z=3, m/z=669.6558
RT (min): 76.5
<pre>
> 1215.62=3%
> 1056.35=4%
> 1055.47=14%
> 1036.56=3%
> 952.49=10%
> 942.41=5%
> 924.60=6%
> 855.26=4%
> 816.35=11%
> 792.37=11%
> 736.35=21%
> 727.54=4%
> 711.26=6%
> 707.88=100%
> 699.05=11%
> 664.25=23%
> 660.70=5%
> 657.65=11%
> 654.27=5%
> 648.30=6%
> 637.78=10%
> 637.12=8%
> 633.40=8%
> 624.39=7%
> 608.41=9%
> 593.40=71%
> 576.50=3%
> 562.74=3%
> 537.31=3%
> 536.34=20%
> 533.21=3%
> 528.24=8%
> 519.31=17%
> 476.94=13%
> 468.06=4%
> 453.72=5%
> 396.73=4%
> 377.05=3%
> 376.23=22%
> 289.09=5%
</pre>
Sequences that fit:
#1 (+229.16)-SC(+57.02)FSGSSLC(+57.02)QAGC(+57.02)K(+229.16), probability 99%
Mods: a TMT 6/10/11-plex tag on the N-terminus, carbamidomethylation on C2, carbamidomethylation on C9, carbamidomethylation on C13 and a TMT 6/10/11-plex tag on K14; Formula: C76[13C]8H137N21[15N]2O27S3; Calculated mass: 2005.9425 Da; Precursor error: +1.5 ppm; Cleavages seen: 10 of 13; Measured neutral mass: 2005.946 Da; Order taken from the database: S1-F3, G5-S6
Fragment ions: 289.09 a1 | 376.23 y1 | 377.05 y1+i | 396.73 y5(2+) | 476.94 y6(2+) or b2 | 519.31 y2-NH3 or b8-H2O(2+) | 528.24 b8(2+) | 533.21 y7(2+) | 536.34 y2 | 537.31 y2+i | 593.40 y3 | 608.41 b9(2+) | 624.39 b3 | 664.25 y4 | 699.05 b11-H2O(2+) | 707.88 b11(2+) | 711.26 b4 | 736.35 b12(2+) | 792.37 y5 | 816.35 b13(2+) | 855.26 b6 | 942.41 b7 | 952.49 y6 | 1055.47 b8 | 1056.35 b8+i | 1215.62 b9

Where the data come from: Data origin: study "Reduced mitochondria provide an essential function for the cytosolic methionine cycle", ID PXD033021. Sample organism: Paratrimastix pyriformis. Experimental condition: material: cells; tmt channels: differential centrifugation subcellular fractions (LOPIT). The proteins had been digested by trypsin. Instrument: Orbitrap Fusion (fragmentation by CID). Fragments were measured at unit resolution, so match them within 0.5 m/z.